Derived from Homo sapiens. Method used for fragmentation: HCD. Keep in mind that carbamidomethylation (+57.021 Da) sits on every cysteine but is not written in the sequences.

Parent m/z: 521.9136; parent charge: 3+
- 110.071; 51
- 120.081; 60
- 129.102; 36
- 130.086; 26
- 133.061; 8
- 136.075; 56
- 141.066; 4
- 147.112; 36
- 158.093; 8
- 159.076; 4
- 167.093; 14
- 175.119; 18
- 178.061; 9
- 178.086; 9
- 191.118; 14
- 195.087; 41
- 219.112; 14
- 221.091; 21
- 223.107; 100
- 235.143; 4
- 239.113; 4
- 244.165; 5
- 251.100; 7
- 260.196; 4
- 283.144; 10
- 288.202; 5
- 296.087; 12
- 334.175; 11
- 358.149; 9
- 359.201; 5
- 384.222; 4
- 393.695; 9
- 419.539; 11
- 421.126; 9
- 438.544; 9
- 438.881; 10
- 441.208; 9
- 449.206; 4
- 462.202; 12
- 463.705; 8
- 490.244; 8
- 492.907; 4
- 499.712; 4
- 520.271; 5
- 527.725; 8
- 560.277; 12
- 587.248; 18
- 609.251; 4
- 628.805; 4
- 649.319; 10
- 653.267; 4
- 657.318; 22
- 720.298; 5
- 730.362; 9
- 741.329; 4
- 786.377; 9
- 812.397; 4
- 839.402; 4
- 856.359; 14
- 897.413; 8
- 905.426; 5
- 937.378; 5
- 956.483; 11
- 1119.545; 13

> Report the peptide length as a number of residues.
13 amino acid residues.

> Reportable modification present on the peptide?
None.

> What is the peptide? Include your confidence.
SYGHYGIHEEMLK
P(correct): 0.99

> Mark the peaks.
ion	m/z
H immonium	110.071
y(1)-H2O	129.102
y(1)-NH3	130.086
Y immonium	136.075
y(1)	147.112
internal-GH-CO	167.093
internal-GH	195.087
internal-YG	221.091
a(2)	223.107
b(2)	251.100
y(2)	260.196
internal-YGI	334.175
internal-YGH	358.149
y(6)++	393.695
y(10)+++	419.539
y(11)+++	438.544
y(11)+++ 13C	438.881
b(8)-H2O++	449.206
y(4)	520.271
y(9)++	560.277
b(10)++	587.248
y(10)++	628.805
y(5)	649.319
y(11)++	657.318
y(6)	786.377
y(8)	956.483
y(9)	1119.545